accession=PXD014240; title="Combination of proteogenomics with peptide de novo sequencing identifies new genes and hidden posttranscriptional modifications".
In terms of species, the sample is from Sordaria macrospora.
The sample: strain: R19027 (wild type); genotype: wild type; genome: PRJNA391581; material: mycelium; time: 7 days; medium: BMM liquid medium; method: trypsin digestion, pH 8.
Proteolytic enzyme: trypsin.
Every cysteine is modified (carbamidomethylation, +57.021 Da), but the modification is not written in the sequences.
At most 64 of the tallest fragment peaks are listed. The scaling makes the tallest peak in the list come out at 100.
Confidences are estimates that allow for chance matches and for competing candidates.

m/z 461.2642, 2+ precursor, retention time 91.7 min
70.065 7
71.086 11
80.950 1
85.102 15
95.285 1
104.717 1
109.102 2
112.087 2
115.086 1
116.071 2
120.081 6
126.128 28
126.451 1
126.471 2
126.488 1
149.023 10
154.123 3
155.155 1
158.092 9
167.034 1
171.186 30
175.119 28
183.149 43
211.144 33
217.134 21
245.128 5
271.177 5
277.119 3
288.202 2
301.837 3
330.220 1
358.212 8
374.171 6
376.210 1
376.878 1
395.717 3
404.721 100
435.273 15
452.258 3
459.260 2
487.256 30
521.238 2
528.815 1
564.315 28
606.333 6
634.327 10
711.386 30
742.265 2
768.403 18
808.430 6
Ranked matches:
1. IPEFFLR: fair, 65%
2. IPFEFLR: speculative, 25%
Observed mass: 920.514 Da
What each peak is, assuming the first: {"y6^2": 404.721, "a2": 183.149, "b2": 211.144, "y5": 711.386, "b4": 487.256, "y1": 175.119, "y3": 435.273, "b5": 634.327, "y1-NH3": 158.092, "immonium P": 70.065, "immonium F": 120.081, "a5": 606.333, "y6": 808.430, "internal PEF": 374.171, "y2-NH3": 271.177, "parent-H2O^2": 452.258, "internal EF": 277.119, "y6-H2O^2": 395.717, "internal PEFF": 521.238, "immonium R-NH3": 112.087, "a4": 459.260, "y2": 288.202}